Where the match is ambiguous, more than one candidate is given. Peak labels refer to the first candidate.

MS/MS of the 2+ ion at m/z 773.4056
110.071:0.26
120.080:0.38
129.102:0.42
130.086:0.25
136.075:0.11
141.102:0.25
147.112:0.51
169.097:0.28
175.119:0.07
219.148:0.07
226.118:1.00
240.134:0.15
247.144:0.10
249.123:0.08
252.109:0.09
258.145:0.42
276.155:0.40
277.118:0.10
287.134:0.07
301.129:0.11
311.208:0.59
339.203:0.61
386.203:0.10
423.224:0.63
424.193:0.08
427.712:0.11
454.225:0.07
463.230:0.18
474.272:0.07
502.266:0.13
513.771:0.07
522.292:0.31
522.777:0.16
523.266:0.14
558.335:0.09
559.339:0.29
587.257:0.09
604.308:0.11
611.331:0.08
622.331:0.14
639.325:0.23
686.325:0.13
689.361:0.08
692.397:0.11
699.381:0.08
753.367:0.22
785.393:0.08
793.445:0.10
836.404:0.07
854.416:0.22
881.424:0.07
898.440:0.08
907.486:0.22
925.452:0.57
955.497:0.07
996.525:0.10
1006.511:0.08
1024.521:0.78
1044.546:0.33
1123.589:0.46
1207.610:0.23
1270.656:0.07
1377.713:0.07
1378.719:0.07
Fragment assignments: 147.11 is y1 +K; 276.16 is y2 +E; 423.22 is y3 +F; 522.29 is y4 +V; 692.40 is y6 +AV; 793.45 is y7 +T; 907.49 is y8 +N; 1044.55 is y9 +H; 522.78 is y9 2+; 1207.61 is y10 +Y; 604.31 is y10 2+; 1377.71 is y12 +GL; 689.36 is y12 2+; 169.10 is b2 +[+26.0157]-AA; 226.12 is b3 +G; 339.20 is b4 +L; 502.27 is b5 +Y; 639.33 is b6 +H; 753.37 is b7 +N; 854.42 is b8 +T; 427.71 is b8 2+; 925.45 is b9 +A; 463.23 is b9 2+; 1024.52 is b10 +V; 1123.59 is b11 +V; 1270.66 is b12 +F; 129.10 is y1-H2O; 130.09 is y1-NH3; 258.15 is y2-H2O; 513.77 is y9-H2O 2+; 836.40 is b8-H2O; 454.23 is b9-H2O 2+; 1006.51 is b10-H2O; 141.10 is a2; 311.21 is a4; 474.27 is a5; 611.33 is a6; 996.53 is a10; 219.15 is internal VF-CO; 247.14 is internal VF; 249.12 is internal FE-CO; 252.11 is internal HN; 277.12 is internal FE; 287.13 is internal NTA; 301.13 is internal YH; 386.20 is internal NTAV; 424.19 is internal HNTA; 110.07 is immonium H; 120.08 is immonium F; 136.08 is immonium Y; 1378.72 is y12 isotope
Ranked matches:
* [+26.0157]-AAGLYHNTAVVFEK [85%]
* another sequence or form [15%]
Modifications: an acetaldehyde adduct on the N-terminus
Error: -1.3 ppm
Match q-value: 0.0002
Neutral mass: 1544.797 Da
Residues the ladder does not order: A1-A2

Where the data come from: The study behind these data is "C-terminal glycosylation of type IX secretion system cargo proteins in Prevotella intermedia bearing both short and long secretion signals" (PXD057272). The sample was prepared from Prevotella intermedia ATCC 25611 = DSM 20706. Experimental condition: strain: ATCC 25611; medium: brain-heart infusion and tryptic soy broth with hemin, vitamin K and cysteine; time: 24 h growth. Protease used: trypsin. Data acquired on Orbitrap Fusion Lumos.